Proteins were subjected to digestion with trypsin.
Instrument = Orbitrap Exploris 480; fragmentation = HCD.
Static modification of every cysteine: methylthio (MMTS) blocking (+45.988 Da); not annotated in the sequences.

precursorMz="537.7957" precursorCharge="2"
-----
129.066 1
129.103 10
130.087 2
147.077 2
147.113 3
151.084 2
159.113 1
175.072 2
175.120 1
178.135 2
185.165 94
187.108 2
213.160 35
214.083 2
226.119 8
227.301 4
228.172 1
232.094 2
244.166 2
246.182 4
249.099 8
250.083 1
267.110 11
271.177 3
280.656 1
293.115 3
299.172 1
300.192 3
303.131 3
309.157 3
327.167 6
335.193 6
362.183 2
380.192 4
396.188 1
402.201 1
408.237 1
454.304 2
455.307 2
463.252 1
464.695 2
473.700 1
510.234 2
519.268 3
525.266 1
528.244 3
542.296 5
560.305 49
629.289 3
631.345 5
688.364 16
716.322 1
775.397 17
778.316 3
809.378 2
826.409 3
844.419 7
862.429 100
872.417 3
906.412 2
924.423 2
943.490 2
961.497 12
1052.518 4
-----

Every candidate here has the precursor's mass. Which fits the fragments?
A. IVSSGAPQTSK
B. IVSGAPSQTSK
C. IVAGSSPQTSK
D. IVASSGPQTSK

IVSSGAPQTSK, listed as A. Counting the matched b and y ions gives 12 for A, 8 for B, 8 for C and 8 for D.

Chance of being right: 99%
Ions assigned: 862.429 = y9 | 185.165 = a2 | 560.305 = y5 | 213.160 = b2 | 775.397 = y8 | 688.364 = y7 | 961.497 = y10 | 129.103 = y1-H2O | 226.119 = internal-PQ | 844.419 = y9-H2O | 327.167 = internal-PQT | 335.193 = y3 | 631.345 = y6 | 542.296 = y5-H2O | 147.113 = y1 | 300.192 = b3 | 303.131 = internal-SSGA | 309.157 = internal-PQT-H2O | 187.108 = internal-VS | 232.094 = internal-SSG | 214.083 = internal-SSG-H2O | 175.072 = internal-SS | 943.490 = y10-H2O | 147.077 = internal-SS-CO | 130.087 = y1-NH3 | 159.113 = internal-VS-CO | 463.252 = y4 | 129.066 = internal-GA | 280.656 = y5++